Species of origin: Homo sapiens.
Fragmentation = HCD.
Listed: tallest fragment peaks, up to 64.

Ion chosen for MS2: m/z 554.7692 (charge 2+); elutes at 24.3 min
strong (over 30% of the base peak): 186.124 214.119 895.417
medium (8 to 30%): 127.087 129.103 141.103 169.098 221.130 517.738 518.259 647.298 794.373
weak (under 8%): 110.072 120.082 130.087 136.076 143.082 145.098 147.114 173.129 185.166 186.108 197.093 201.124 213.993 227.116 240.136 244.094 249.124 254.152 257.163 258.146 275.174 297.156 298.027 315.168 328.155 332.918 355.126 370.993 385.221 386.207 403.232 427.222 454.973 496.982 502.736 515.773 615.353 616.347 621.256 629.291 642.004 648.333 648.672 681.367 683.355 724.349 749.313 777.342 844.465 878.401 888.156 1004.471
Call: NVTFEDQQK
Posterior probability: 0.99
Formula: C47H73N13O18; Precursor error: +3.8 ppm; Share of listed intensity explained: 71%; Bond coverage: 7 of 8; Protein: Prefoldin subunit 4 (PFDN4, Q9NQP4); Residues whose order the peaks leave open: N1-V2
Explained peaks: immonium F 120.082; y1-H2O+ 129.103; y1-NH3+ 130.087; y1+ 147.114; int(VT-CO) 173.129; a2+ 186.124; b2-NH3+ 197.093; int(VT) 201.124; b2+ 214.119; int(TF-CO) 221.130; int(DQ) 244.094; int(TF) 249.124; y2-H2O+ 257.163; y2-NH3+ 258.146; y2+ 275.174; b3-H2O+ 297.156; b3+ 315.168; y3-H2O+ 385.221; y3-NH3+ 386.207; y3+ 403.232; y4+ 518.259; y5-H2O+ 629.291; y5+ 647.298; y6-NH3+ 777.342; y6+ 794.373; y7-NH3+ 878.401; y7+ 895.417